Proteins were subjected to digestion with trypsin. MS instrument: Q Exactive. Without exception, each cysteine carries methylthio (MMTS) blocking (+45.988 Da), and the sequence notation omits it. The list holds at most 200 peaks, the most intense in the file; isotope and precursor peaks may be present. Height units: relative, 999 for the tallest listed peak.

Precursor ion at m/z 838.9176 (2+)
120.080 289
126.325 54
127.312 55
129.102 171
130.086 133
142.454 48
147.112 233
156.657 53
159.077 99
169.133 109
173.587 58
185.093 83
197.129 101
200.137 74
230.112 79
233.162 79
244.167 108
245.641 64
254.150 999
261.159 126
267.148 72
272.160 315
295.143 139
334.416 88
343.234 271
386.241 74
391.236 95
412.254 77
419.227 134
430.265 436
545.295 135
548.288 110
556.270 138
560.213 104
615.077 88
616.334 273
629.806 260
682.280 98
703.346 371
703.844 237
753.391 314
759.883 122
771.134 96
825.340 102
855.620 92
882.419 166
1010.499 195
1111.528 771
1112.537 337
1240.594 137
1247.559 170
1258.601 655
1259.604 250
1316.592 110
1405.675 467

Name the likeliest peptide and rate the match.
GTIFFTQEHADSPVK (99%)

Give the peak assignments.
120.08	immonium F
129.10	y1-H2O
130.09	y1-NH3
147.11	y1
159.08	b2
169.13	PV-CO internal
185.09	SP internal
197.13	PV internal
230.11	TQ internal
244.17	a3
254.15	b3-H2O
261.16	IF internal
267.15	FF-CO internal
272.16	b3
295.14	FF internal
343.23	y3
391.24	a4
412.25	y4-H2O
419.23	b4
430.27	y4
545.30	y5
548.29	b5-H2O
556.27	y10^2+
616.33	y6
629.81	y11^2+
703.35	y12^2+
703.84	y12^2+ isotope
753.39	y7
759.88	y13^2+
882.42	y8
1010.50	y9
1111.53	y10
1112.54	y10 isotope
1240.59	y11-H2O
1247.56	b11
1258.60	y11
1259.60	y11 isotope
1316.59	b12-H2O
1405.68	y12

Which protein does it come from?
superoxide dismutase (CuZN SOD, C5NS97), residues 30 to 44; it is shared, with other genes numbering 1.

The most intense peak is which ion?
The ion at m/z 254.150 is b3-H2O, corresponding to the first 3 residues (GTI), charge 1+ after loss of water.